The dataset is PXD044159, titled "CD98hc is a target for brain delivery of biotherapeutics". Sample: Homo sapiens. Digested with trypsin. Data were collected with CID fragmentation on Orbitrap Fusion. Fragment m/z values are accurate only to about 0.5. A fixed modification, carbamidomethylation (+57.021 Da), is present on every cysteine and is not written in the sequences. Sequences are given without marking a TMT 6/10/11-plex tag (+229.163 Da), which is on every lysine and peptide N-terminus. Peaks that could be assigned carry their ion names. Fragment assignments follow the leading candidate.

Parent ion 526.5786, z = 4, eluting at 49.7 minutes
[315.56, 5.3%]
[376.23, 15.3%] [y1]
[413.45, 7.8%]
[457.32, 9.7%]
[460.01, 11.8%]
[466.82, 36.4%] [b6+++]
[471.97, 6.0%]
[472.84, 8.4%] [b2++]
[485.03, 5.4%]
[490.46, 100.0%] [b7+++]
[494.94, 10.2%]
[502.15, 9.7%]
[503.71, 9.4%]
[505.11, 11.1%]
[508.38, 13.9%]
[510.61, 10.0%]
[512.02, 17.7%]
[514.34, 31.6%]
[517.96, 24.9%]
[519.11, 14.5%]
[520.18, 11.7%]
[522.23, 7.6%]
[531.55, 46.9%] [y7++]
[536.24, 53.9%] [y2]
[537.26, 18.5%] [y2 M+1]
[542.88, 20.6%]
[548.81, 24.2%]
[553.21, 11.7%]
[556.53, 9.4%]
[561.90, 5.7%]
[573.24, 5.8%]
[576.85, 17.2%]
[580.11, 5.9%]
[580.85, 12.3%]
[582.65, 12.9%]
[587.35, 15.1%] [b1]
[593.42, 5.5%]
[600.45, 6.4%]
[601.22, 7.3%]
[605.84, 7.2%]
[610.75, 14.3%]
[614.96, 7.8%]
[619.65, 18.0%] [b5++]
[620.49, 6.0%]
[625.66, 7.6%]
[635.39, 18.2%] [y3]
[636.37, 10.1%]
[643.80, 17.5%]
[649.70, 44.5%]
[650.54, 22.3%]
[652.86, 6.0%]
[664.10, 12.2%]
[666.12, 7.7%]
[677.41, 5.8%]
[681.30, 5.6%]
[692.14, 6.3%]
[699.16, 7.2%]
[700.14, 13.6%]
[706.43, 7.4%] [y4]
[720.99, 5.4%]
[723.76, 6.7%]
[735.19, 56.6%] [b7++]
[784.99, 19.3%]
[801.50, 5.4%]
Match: KKPPVCAVCK
Certainty: high
Modifications: only the fixed ones; Formula: C83[13C]16H171N19[15N]4O21S2; Share of listed intensity explained: 40%; Bonds covered: 8 of 9; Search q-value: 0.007; Source protein: Tensin-2 (TNS2, Q63HR2); Protein positions: 41-50